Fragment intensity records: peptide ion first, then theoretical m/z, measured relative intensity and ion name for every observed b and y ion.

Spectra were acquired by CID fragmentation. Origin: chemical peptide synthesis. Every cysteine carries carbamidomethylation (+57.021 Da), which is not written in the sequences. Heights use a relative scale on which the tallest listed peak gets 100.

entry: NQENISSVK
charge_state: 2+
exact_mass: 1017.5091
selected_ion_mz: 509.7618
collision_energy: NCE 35
productMz: [147.113,243.109,246.181,333.213,372.151,388.711,420.245,452.740,486.194,533.329,599.278,647.372,686.310,773.342,776.415,872.411]
h: [2.86,28.56,7.14,17.14,14.28,2.86,38.57,12.85,11.43,11.43,17.14,30.00,7.14,2.86,100.00,7.14]
ann: ["y1+","b2+","y2+","y3+","b3+","y7++","y4+","y8++","b4+","y5+","b5+","y6+","b6+","b7+","y7+","b8+"]

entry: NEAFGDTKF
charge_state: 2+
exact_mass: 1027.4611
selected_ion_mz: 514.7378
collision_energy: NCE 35
productMz: [166.086,244.093,255.632,294.181,315.130,357.676,395.229,432.198,457.716,462.198,567.277,634.247,714.346,735.294,785.383,863.389]
h: [22.00,58.01,2.00,6.00,56.98,1.00,21.00,32.01,3.00,29.00,58.98,15.00,75.98,18.01,100.00,64.01]
ann: ["y1+","b2+","y4++","y2+","b3+","y6++","y3+","b8++","y8++","b4+","y5+","b6+","y6+","b7+","y7+","b8+"]

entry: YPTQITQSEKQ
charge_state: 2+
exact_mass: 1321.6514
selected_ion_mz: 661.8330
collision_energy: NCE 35
productMz: [261.123,275.171,362.171,404.214,417.222,481.251,490.230,491.246,531.775,580.301,588.798,603.314,619.305,704.361,720.352,832.420,833.436,919.452,961.495,1048.495,1062.543,1159.595,1176.589]
h: [14.82,18.52,11.11,7.41,3.70,11.11,22.22,37.04,18.52,100.00,96.29,44.43,66.65,22.22,81.49,29.64,55.57,48.14,18.52,62.94,25.93,11.11,88.87]
ann: ["b2+","y2+","b3+","y3+","y7++","y8++","b4+","y4+","y9++","y10++","b10++","b5+","y5+","b6+","y6+","b7+","y7+","b8+","y8+","b9+","y9+","y10+","b10+"]

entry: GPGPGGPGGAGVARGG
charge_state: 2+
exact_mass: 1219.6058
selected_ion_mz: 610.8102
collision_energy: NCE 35
productMz: [212.103,289.162,309.156,360.199,366.177,399.714,423.199,428.225,456.736,459.267,505.262,516.289,520.251,533.773,544.783,573.294,577.273,582.299,587.326,634.294,644.347,701.369,705.331,798.422,855.443,861.421,912.465,932.458,1009.517,1066.539]
h: [3.00,2.00,2.00,10.00,10.00,5.00,15.00,4.00,8.00,3.00,100.00,23.00,2.00,56.01,14.00,18.01,7.00,18.01,13.00,1.00,12.00,7.00,3.00,70.02,22.00,4.00,11.00,2.00,7.00,16.00]
ann: ["b3+","y3+","b4+","y4+","b5+","y10++","b6+","y11++","y12++","y5+","y13++","y6+","b7+","y14++","b14++","b15++","b8+","y15++","y7+","b9+","y8+","y9+","b10+","y10+","y11+","b12+","y12+","b13+","y13+","y14+"]

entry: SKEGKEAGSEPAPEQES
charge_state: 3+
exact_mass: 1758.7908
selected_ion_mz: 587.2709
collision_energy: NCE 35
productMz: [216.134,235.092,345.177,363.151,437.717,502.238,530.293,550.765,634.810,659.336,699.331,757.336,763.360,772.839,827.881,1003.469]
h: [2.00,3.00,5.00,2.00,2.00,30.00,2.00,2.00,2.00,1.00,20.00,6.00,100.00,1.00,2.00,2.00]
ann: ["b2+","y2+","b3+","y3+","b9++","b10++","b5+","b11++","b13++","b6+","b14++","y7+","b15++","y15++","b16++","b10+"]

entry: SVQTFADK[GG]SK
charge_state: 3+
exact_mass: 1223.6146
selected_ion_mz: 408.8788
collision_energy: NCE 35
productMz: [147.113,187.108,234.145,238.645,296.158,315.166,331.677,416.214,455.735,476.283,496.246,519.764,539.762,563.282,569.299,591.310,634.320,662.347,809.415]
h: [1.00,32.01,10.00,2.00,6.00,5.00,14.00,5.00,18.01,10.00,3.00,100.00,2.00,7.00,1.00,18.99,2.00,13.00,2.00]
ann: ["y1+","b2+","y2+","y3++","y4++","b3+","y5++","b4+","y7++","y3+","b8++","y8++","b9++","b5+","y9++","y4+","b6+","y5+","y6+"]

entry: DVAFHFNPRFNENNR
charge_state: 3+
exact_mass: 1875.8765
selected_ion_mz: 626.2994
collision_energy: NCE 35
productMz: [215.103,285.637,286.140,403.205,433.208,523.760,542.770,570.267,580.781,646.290,654.316,717.336,722.845,737.847,793.359,794.868,796.379,831.898,851.890]
h: [8.00,4.00,9.00,3.00,2.00,18.01,4.00,7.00,15.00,3.00,58.01,4.00,77.00,3.00,3.00,1.00,64.01,100.00,2.00]
ann: ["b2+","b5++","b3+","y3+","b4+","y8++","b9++","b5+","y9++","y5+","y10++","b6+","y11++","b12++","y6+","b13++","y12++","y13++","b14++"]

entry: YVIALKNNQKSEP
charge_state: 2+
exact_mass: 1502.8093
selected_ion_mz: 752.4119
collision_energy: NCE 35
productMz: [263.139,332.145,344.723,376.223,401.745,447.260,458.766,460.240,472.743,522.795,529.285,560.344,564.804,586.843,588.299,621.346,630.359,688.439,694.880,702.342,802.482,816.385,1057.564,1128.601,1241.685,1259.711]
h: [14.45,2.41,3.61,6.02,3.61,9.64,6.02,3.61,8.44,2.41,4.82,4.82,10.85,9.64,9.64,100.00,9.64,50.59,8.44,4.82,3.61,2.41,26.51,10.85,10.85,4.82]
ann: ["b2+","y3+","b6++","b3+","b7++","b4+","b8++","y4+","y8++","b9++","y9++","b5+","y10++","b10++","y5+","y11++","b11++","b6+","b12++","y6+","b7+","y7+","y9+","y10+","y11+","b11+"]

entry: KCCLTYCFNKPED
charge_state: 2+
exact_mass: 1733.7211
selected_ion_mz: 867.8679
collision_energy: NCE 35
productMz: [263.087,360.140,375.177,449.164,488.235,493.698,536.724,562.248,567.232,587.248,602.278,624.254,663.295,688.301,723.805,736.828,749.346,801.349,803.820,826.359,909.377,986.389,1072.440,1133.458,1173.488,1247.501,1286.572,1375.596,1446.603,1606.633]
h: [2.53,26.59,2.53,1.27,100.00,1.27,3.80,5.06,2.53,2.53,3.80,2.53,11.40,2.53,2.53,5.06,11.40,20.25,21.52,12.66,13.93,6.33,11.40,10.13,10.13,45.58,6.33,45.58,3.80,7.59]
ann: ["y2+","y3+","y6++","b3+","y4+","b7++","y8++","b4+","b8++","y9++","y5+","b9++","b5+","b10++","y11++","b11++","y6+","b12++","y12++","b6+","y7+","b7+","y8+","b8+","y9+","b9+","y10+","b10+","y11+","y12+"]

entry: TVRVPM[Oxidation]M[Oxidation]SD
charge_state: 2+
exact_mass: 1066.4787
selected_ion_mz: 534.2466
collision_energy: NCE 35
productMz: [201.123,221.077,228.650,350.694,357.224,368.112,424.212,434.189,456.293,467.728,483.723,515.148,553.346,612.200,700.381,711.269,847.416,867.370]
h: [12.50,10.00,10.00,12.50,42.50,92.48,27.49,5.00,85.01,100.00,7.50,32.50,7.50,87.50,62.50,50.00,22.50,54.98]
ann: ["b2+","y2+","b4++","b6++","b3+","y3+","b7++","y7++","b4+","b8++","y8++","y4+","b5+","y5+","b6+","y6+","b7+","y7+"]

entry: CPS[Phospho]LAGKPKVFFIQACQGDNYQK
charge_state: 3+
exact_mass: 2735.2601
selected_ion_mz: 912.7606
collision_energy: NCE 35
productMz: [275.171,425.089,438.235,506.711,538.173,542.230,552.278,559.775,606.259,609.210,633.309,662.801,666.232,667.305,706.843,724.326,736.335,763.385,794.327,809.870,827.415,852.385,859.404,862.933,891.379,942.949,971.978,1006.978,1012.415,1019.474,1036.025,1064.536,1083.452,1093.002,1100.054,1118.543,1150.024,1156.596,1211.511,1231.555,1240.096,1265.611,1295.585,1324.595,1471.663,1525.764,1618.732]
h: [2.00,5.00,10.00,7.00,2.00,2.00,20.00,2.00,5.00,11.00,6.00,5.00,5.00,10.00,9.00,37.99,4.00,31.01,100.00,6.00,83.98,18.99,5.00,17.00,7.00,8.00,45.00,7.00,41.99,4.00,17.00,15.00,58.98,8.00,10.00,6.00,5.00,7.00,28.00,7.00,6.00,2.00,12.00,8.00,3.00,1.00,2.00]
ann: ["y2+","b3+","y3+","y8++","b4+","y9++","y4+","b10++","y10++","b5+","b11++","y11++","b6+","y5+","b12++","y6+","y12++","b13++","b7+","y13++","b14++","y7+","y14++","b15++","b8+","b16++","y16++","b17++","y8+","b9+","y17++","y18++","y9+","b19++","y19++","b10+","b20++","y20++","y10+","b21++","y21++","b11+","b22++","y11+","y12+","b13+","y13+"]

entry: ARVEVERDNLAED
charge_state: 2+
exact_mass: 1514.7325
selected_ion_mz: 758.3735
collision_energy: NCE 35
productMz: [228.146,263.087,327.214,420.738,447.209,456.257,478.251,481.215,535.273,555.325,561.251,591.815,595.270,627.333,644.804,676.278,684.367,691.855,722.855,832.380,840.469,955.496,961.422,1060.491,1189.533,1288.602]
h: [5.00,1.00,2.00,5.00,2.00,14.00,58.01,2.00,9.00,5.00,4.00,11.00,2.00,28.00,3.00,2.00,28.00,100.00,10.00,22.00,2.00,11.00,5.00,15.00,4.00,13.00]
ann: ["b2+","y2+","b3+","b7++","y4+","b4+","b8++","y8++","b9++","b5+","y5+","b10++","y10++","b11++","y11++","y6+","b6+","b12++","y12++","y7+","b7+","b8+","y8+","y9+","y10+","y11+"]

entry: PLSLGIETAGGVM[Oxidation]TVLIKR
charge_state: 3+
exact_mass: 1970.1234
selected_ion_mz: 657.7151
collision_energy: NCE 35
productMz: [211.144,298.176,303.214,365.253,411.260,416.298,438.770,468.282,488.305,516.815,529.382,545.326,581.366,628.450,631.368,695.890,710.408,729.498,752.432,780.943,811.456,837.485,876.534,881.001,882.493,937.543,1032.623,1089.645,1095.604]
h: [3.00,4.00,1.00,2.00,2.00,2.00,2.00,2.00,1.00,1.00,4.00,5.00,12.00,3.00,5.00,9.00,2.00,4.00,12.00,41.99,1.00,16.00,3.00,100.00,41.99,13.00,1.00,2.00,1.00]
ann: ["b2+","b3+","y2+","y6++","b4+","y3+","y7++","b5+","y8++","y9++","y4+","y10++","b6+","y5+","y12++","y13++","b7+","y6+","y14++","y15++","b8+","y16++","y7+","y17++","b9+","y18++","y9+","y10+","b12+"]